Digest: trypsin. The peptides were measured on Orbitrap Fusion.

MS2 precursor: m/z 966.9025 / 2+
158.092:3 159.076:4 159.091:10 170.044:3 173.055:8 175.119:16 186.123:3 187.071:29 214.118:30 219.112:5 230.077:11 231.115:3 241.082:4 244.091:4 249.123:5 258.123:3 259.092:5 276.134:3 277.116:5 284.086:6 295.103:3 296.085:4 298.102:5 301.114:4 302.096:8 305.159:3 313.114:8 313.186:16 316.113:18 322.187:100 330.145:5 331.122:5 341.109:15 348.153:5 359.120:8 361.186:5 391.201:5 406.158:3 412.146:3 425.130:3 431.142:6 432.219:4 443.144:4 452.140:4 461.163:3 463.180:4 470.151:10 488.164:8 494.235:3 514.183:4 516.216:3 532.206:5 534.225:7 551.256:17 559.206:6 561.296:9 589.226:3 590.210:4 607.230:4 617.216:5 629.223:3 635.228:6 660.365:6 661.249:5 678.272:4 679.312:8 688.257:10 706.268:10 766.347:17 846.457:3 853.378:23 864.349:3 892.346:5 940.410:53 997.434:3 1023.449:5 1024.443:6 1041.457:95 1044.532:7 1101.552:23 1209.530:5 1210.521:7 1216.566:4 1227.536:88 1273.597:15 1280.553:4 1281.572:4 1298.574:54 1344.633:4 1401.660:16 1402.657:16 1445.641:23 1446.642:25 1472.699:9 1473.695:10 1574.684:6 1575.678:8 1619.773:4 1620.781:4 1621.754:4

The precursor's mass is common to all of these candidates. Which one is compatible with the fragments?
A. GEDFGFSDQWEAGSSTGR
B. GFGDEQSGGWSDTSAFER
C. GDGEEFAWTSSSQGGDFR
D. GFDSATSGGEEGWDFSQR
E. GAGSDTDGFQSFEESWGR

Answer: C
The matched b and y ions number 4 for A, 1 for B, 20 for C, 3 for D and 3 for E.

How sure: 99%
Explained peaks:
| m/z | ion |
|---|---|
| 322.187 | y(2) |
| 1041.457 | y(10) |
| 1227.536 | y(11) |
| 1298.574 | y(12) |
| 940.410 | y(9) |
| 187.071 | int GE |
| 1446.642 | y(13) iso1 |
| 853.378 | y(8) |
| 1445.641 | y(13) |
| 316.113 | int GEE |
| 551.256 | y(5) |
| 766.347 | y(7) |
| 175.119 | y(1) |
| 341.109 | b(4)-H2O |
| 230.077 | b(3) |
| 159.091 | immonium W |
| 706.268 | b(7) |
| 470.151 | b(5)-H2O |
| 688.257 | b(7)-H2O |
| 1575.678 | y(14) iso1 |
| 488.164 | b(5) |
| 173.055 | b(2) |
| 359.120 | b(4) |
| 679.312 | y(6) |
| 302.096 | int DGE |
| 1210.521 | y(11)-NH3 |
| 534.225 | y(5)-NH3 |
| 1574.684 | y(14) |
| 284.086 | int DGE-H2O |
| 635.228 | b(6) |
| 431.142 | int DGEE |
| 219.112 | int FA |
| 331.122 | a(4) |
| 617.216 | b(6)-H2O |
| 892.346 | b(8) |
| 259.092 | int EE |
| 330.145 | int EFA-H2O |
| 277.116 | int EF |
| 298.102 | int GEE-H2O |
| 1209.530 | y(11)-H2O |
| 249.123 | int EF-CO |
| 348.153 | int EFA |
| 1023.449 | y(10)-H2O |
| 463.180 | int GEEF |
| 159.076 | int GE-CO |
| 607.230 | a(6) |
| 678.272 | a(7) |
| 1280.553 | y(12)-H2O |
| 241.082 | int EE-H2O |
| 305.159 | y(2)-NH3 |
| 258.123 | int AW |
| 864.349 | a(8) |
| 158.092 | y(1)-NH3 |
| 494.235 | y(4) |
| 406.158 | int EEF |